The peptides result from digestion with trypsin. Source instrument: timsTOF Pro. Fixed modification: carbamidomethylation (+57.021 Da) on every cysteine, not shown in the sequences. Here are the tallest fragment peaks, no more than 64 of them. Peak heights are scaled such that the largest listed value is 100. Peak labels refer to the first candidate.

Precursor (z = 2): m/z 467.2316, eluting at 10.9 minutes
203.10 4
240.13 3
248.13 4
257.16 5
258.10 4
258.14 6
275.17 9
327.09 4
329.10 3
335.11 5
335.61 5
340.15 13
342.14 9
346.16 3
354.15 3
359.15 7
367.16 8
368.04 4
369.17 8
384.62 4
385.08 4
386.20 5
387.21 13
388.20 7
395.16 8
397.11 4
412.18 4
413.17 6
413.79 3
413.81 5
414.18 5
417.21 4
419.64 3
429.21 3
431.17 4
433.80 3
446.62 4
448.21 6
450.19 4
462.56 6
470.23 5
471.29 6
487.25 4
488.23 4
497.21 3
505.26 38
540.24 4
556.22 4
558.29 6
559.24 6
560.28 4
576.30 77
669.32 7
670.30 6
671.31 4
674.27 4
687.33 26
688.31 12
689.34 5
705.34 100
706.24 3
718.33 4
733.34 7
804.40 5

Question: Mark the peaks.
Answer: 258.14 y2-NH3, 275.17 y2, 340.15 b3-H2O, 359.15 int(TEQ), 386.20 y3-H2O, 429.21 b4, 487.25 y4-H2O, 488.23 y4-NH3, 505.26 y4, 558.29 y5-H2O, 576.30 y5, 687.33 y6-H2O, 688.31 y6-NH3, 705.34 y6, 804.40 y7

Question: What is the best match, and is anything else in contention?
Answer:
- EVEATEQK (0.99)

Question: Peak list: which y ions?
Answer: y2, y4, y5, y6 and y7.

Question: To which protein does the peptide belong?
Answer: OmpH-like outer membrane protein (CCNA_01991, A0A0H3C992), residues 128 to 135.

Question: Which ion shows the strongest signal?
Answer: That's y6 at m/z 705.34, in other words the last 6 residues (EATEQK), charge 1+.

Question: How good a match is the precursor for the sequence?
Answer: The m/z calculates to 467.2298, so the error is +3.8 ppm.